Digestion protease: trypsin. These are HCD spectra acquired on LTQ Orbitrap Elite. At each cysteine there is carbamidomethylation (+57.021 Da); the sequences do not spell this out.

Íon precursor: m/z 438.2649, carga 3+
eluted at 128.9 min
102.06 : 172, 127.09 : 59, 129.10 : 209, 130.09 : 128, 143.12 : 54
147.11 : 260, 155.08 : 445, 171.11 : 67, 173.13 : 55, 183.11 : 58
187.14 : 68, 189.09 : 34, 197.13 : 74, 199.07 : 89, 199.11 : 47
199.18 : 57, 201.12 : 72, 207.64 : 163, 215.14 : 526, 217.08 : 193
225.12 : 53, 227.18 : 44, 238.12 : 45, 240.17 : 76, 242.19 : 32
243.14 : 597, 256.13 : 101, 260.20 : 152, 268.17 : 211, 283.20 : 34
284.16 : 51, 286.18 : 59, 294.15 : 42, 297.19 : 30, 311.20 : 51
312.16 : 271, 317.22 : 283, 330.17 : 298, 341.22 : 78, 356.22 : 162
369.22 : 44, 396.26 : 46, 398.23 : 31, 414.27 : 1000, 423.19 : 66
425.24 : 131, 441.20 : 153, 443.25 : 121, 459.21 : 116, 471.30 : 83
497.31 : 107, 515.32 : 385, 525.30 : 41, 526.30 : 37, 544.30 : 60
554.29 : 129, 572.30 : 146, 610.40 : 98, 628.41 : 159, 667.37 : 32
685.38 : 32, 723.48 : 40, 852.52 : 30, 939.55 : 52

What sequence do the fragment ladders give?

The precursor has m/z 438.2649 and charge 3+, which gives a neutral mass of 1311.773 Da.

Start at 19.018 (water plus a proton) and follow the y series from the C-terminus:
y1 147.11: +128.09 = K
y2 260.20: +113.09 = L/I
y3 317.22: +57.02 = G
y4 414.27: +97.05 = P
y5 515.32: +101.05 = T
y6 628.41: +113.09 = L/I
Difference between MH+ and the last y ion: 684.37 = an open gap

The b ladder begins at 1.007 (a proton) and is read from the N-terminus:
b2 243.14: +242.13 = maybe E + L/I, or K + N; order not shown
b3 356.22: +113.08 = L/I
b4 443.25: +87.03 = S
b5 572.30: +129.05 = E
b6 685.38: +113.08 = L/I

These steps get as far as [gap 242.13]LSELLTPGLK, leaving the gaps open. I and L are not distinguished.

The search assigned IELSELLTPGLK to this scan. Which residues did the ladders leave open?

The gap of 242.13 is IE, calculated 242.127.
Whole peptide: calculated 1311.765 Da, measured 1311.773.

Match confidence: 99%
Matched peaks: 414.27 (y4), 243.14 (b2), 215.14 (a2), 155.08 (int PG), 515.32 (y5), 330.17 (int ELS), 317.22 (y3), 312.16 (int ELS-H2O), 147.11 (y1), 268.17 (int PGL), 129.10 (y1-H2O), 217.08 (int SE), 102.06 (imm(E)), 207.64 (y4^2), 356.22 (b3), 628.41 (y6), 260.20 (y2), 572.30 (b5), 425.24 (b4-H2O), 554.29 (b5-H2O), 130.09 (y1-NH3), 443.25 (b4), 459.21 (int ELSE), 497.31 (y5-H2O), 256.13 (int TPG), 610.40 (y6-H2O), 199.07 (int SE-H2O), 201.12 (int LS), 171.11 (int GL), 544.30 (a5), 127.09 (int PG-CO), 183.11 (int LS-H2O), 199.18 (int LL-CO), 173.13 (int LS-CO), 143.12 (int GL-CO), 225.12 (b2-H2O), 939.55 (y9-H2O), 199.11 (int TP), 396.26 (y4-H2O), 238.12 (int TPG-H2O), 227.18 (int LL), 369.22 (int LTPG), 723.48 (y7-H2O), 189.09 (int SE-CO), 667.37 (b6-H2O), 242.19 (y2-H2O), 685.38 (b6), 852.52 (y8-H2O)